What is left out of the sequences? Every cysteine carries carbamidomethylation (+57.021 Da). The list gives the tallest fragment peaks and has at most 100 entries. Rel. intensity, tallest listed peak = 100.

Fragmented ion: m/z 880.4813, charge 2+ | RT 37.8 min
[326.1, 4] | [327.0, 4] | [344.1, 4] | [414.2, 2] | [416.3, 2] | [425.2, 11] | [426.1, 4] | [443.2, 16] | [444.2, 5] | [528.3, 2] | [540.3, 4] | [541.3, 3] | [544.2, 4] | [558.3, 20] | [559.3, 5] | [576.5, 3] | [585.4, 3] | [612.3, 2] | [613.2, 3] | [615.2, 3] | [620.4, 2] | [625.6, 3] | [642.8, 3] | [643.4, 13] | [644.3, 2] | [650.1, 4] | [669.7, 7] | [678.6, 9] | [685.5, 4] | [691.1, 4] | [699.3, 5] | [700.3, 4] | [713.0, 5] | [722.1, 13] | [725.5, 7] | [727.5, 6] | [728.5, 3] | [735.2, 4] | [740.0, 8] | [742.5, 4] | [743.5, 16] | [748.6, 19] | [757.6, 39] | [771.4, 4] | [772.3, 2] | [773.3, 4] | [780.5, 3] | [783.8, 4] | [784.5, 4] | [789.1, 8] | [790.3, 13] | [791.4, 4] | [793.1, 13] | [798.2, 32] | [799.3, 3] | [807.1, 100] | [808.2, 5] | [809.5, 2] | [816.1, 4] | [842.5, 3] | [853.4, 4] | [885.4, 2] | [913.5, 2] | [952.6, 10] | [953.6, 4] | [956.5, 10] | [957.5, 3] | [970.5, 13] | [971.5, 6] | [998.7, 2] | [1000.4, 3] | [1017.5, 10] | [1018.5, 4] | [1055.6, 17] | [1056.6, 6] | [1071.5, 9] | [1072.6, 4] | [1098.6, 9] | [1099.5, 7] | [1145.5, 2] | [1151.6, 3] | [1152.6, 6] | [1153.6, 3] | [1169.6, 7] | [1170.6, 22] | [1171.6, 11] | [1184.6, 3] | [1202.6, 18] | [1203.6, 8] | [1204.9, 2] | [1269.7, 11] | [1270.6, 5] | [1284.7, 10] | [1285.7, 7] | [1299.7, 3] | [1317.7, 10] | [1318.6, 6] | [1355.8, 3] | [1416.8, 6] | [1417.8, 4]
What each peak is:
y_8 790.3
y_10 +KV 1017.5
y_11 +K 1145.5
y_12 +G 1202.6
y_13 +D 1317.7
y_14 +V 1416.8
b_4 344.1
b_5 +V 443.2
b_6 +D 558.3
b_7 +G 615.2
b_8 +K 743.5
b_10 +KV 970.5
b_11 +K 1098.6
b_12 +A 1169.6
b_13 +D 1284.7
b_14 +A 1355.8
b_14++ 678.6
b_15++ +S 722.1
b_16++ +A 757.6
b_17++ +V 807.1
y_8-NH3 773.3
y_12-H2O 1184.6
y_13-H2O 1299.7
b_4-H2O 326.1
b_5-H2O 425.2
b_6-H2O 540.3
b_9-H2O 853.4
b_10-H2O 952.6
b_12-H2O 1151.6
b_12-NH3 1152.6
b_17-H2O++ 798.2
b_5 isotope 444.2
b_6 isotope 559.3
y_8 isotope 791.4
b_10 isotope 971.5
y_10 isotope 1018.5
b_11 isotope 1099.5
b_12-NH3 isotope 1153.6
y_12 isotope 1203.6
b_13 isotope 1285.7
y_13 isotope 1318.6
y_14 isotope 1417.8
Likeliest peptide: GSAKVDGKKVKADASAVE
Confidence: 99%
PTMs: none
Chemical formula: C74H130N22O27
Precursor error: +0.3 ppm
Explained intensity: 60%
Backbone bonds with an ion: 13 of 17
Source protein: Phosphoglycerate kinase (pgk1, O60101)
Taxon: Schizosaccharomyces pombe
Residues whose order the peaks leave open: G1-K4, K9-V10

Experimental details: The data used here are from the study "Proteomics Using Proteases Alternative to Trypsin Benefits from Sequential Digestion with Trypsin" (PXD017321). Sample source (organism): Schizosaccharomyces pombe OY26. Sample details: strain: oy26; material: whole cell lysate; extract: in-gel digest with GluC. Protease used: Glu-C. The peptide ions were fragmented by CID; the mass spectrometer was LTQ Orbitrap Elite. Fragment m/z values are accurate only to about 0.5.